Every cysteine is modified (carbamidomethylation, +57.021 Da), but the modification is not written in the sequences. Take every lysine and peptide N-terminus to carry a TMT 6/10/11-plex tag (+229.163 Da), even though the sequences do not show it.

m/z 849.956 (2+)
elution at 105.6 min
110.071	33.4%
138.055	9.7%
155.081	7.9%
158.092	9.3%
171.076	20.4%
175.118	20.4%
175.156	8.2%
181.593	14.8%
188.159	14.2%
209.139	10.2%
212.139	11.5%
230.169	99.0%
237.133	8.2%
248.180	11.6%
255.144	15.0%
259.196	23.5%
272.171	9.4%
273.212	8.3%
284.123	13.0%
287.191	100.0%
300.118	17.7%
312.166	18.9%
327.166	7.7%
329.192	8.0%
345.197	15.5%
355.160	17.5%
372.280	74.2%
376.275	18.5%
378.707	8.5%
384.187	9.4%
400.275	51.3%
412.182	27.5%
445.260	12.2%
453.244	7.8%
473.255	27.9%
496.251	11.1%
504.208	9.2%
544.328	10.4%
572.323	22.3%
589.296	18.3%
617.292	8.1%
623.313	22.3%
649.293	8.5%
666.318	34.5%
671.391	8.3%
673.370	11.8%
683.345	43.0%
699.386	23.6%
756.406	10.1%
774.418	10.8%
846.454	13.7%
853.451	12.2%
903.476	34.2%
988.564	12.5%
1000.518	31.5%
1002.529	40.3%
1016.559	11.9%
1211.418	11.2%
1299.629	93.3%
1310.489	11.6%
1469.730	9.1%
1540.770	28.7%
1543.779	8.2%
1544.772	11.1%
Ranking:
  GIP(ox)GEFGLP(ox)GP(ox)AGPR	leaning, 70%
Peak assignments:
110.071	33.4% <n/a>
138.055	9.7% <n/a>
155.081	7.9% <GP internal>
158.092	9.3% <y1-NH3+>
171.076	20.4% <P(ox)G internal>
175.118	20.4% <y1+>
175.156	8.2% <n/a>
181.593	14.8% <n/a>
188.159	14.2% <n/a>
209.139	10.2% <n/a>
212.139	11.5% <n/a>
230.169	99.0% <intact tag>
237.133	8.2% <n/a>
248.180	11.6% <n/a>
255.144	15.0% <y2-NH3+>
259.196	23.5% <a1+>
272.171	9.4% <y2+>
273.212	8.3% <n/a>
284.123	13.0% <P(ox)GP(ox) internal>
287.191	100.0% <b1+>
300.118	17.7% <P(ox)GE internal>
312.166	18.9% <y3-NH3+>
327.166	7.7% <n/a>
329.192	8.0% <y3+>
345.197	15.5% <n/a>
355.160	17.5% <P(ox)GP(ox)A internal>
372.280	74.2% <a2+>
376.275	18.5% <n/a>
378.707	8.5% <n/a>
384.187	9.4% <n/a>
400.275	51.3% <b2+>
412.182	27.5% <P(ox)GP(ox)AG internal>
445.260	12.2% <n/a>
453.244	7.8% <n/a>
473.255	27.9% <n/a>
496.251	11.1% <y5-NH3+>
504.208	9.2% <P(ox)GEFG internal>
544.328	10.4% <n/a>
572.323	22.3% <n/a>
589.296	18.3% <n/a>
617.292	8.1% <P(ox)GEFGL internal>
623.313	22.3% <n/a>
649.293	8.5% <n/a>
666.318	34.5% <y7-NH3+>
671.391	8.3% <a5+>
673.370	11.8% <n/a>
683.345	43.0% <y7+>
699.386	23.6% <b5+>
756.406	10.1% <n/a>
774.418	10.8% <n/a>
846.454	13.7% <b6+>
853.451	12.2% <y9+>
903.476	34.2% <b7+>
988.564	12.5% <a8+>
1000.518	31.5% <y10+>
1002.529	40.3% <n/a>
1016.559	11.9% <b8+>
1211.418	11.2% <n/a>
1299.629	93.3% <y13+>
1310.489	11.6% <n/a>
1469.730	9.1% <n/a>
1540.770	28.7% <n/a>
1543.779	8.2% <n/a>
1544.772	11.1% <n/a>

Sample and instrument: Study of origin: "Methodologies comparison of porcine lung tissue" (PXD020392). The sample comes from Sus scrofa domesticus. Sample conditions: material: lung tissue; tmt mix: control and hydrogen sulfide inhalation lung samples; fraction: fraction 4. The protease used was trypsin. MS2 spectra: HCD, acquired on Orbitrap Fusion Lumos.